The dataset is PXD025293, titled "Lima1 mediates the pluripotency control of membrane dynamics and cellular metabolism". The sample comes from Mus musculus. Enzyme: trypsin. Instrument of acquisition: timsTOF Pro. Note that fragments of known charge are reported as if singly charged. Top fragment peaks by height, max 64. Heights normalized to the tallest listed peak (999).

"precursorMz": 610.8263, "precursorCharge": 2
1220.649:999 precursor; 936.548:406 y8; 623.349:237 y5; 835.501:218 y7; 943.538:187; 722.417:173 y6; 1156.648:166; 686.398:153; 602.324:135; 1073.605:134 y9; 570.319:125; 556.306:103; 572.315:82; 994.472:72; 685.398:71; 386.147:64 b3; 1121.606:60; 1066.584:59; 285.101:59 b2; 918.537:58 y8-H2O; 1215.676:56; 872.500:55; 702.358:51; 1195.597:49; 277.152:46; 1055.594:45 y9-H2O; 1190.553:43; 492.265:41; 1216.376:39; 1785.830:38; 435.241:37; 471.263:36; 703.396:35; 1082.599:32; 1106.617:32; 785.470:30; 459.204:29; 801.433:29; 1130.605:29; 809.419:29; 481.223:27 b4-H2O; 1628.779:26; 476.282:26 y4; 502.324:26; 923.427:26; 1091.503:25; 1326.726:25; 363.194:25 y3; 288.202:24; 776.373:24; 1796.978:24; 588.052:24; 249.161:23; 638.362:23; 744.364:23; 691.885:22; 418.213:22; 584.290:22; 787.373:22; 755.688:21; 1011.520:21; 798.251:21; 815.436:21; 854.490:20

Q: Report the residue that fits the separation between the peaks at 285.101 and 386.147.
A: The gap amounts to 101.046; the matching residue is threonine (T) at residue mass 101.048.

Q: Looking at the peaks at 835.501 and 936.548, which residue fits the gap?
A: It works out to 101.047, which fits threonine (T) (residue mass 101.048).

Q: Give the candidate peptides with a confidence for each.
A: M(ox)HTLVFLSTR
Confidence: firm

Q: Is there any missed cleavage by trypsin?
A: It has none.

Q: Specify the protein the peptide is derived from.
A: Leucine-rich repeat-containing protein 14 (Lrrc14, Q8VC16), residues 1 to 10.

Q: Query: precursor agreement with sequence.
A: Calculation gives m/z 610.8264, hence an error of -0.2 ppm.

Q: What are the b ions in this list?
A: b2 and b3.